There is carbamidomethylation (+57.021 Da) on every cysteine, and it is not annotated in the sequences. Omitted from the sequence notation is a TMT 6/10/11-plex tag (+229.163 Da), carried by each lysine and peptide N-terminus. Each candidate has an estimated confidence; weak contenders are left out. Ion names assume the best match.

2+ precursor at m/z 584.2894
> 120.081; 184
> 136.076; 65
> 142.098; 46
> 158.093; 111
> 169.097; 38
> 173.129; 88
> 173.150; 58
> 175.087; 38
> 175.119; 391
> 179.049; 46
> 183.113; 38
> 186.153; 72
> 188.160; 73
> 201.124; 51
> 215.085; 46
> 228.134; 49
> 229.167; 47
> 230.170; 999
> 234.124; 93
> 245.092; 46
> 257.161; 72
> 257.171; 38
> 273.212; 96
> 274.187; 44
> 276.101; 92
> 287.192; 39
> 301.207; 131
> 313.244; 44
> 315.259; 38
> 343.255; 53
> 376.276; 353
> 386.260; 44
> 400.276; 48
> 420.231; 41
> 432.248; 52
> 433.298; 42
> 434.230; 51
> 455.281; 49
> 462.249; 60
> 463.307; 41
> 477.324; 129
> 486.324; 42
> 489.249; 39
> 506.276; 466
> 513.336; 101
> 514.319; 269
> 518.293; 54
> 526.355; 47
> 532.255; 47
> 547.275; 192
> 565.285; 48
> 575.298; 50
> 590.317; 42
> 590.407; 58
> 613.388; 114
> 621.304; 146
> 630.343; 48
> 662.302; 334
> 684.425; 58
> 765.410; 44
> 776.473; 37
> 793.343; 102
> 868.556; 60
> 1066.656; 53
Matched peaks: 175.119 is y1, 274.187 is y2, 506.276 is y4, 621.304 is y5, 301.207 is b1, 432.248 is b2, 547.275 is b3, 662.302 is b4, 793.343 is b5, 158.093 is y1-NH3, 257.161 is y2-NH3, 489.249 is y4-NH3, 273.212 is a1, 230.170 is cleaved tag
Ranked matches:
* AMDN[Deamidated]MTVR (99%)
Elemental formula: C44[13C]4H83N12[15N]O16S2; Monoisotopic mass: 1166.5627 Da; Precursor mass error: +1.3 ppm; Source protein: Adrenodoxin, mitochondrial (Fdx1, P46656); Protein positions: 163-170; Measured neutral mass: 1166.564 Da; Order not shown by the fragments: none

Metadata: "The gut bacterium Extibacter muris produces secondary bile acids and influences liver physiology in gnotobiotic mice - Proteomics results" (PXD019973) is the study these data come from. Sampled organism(s): Mus musculus. Sample conditions: material: liver. The proteins underwent trypsin digestion. The instrument used was Q Exactive HF.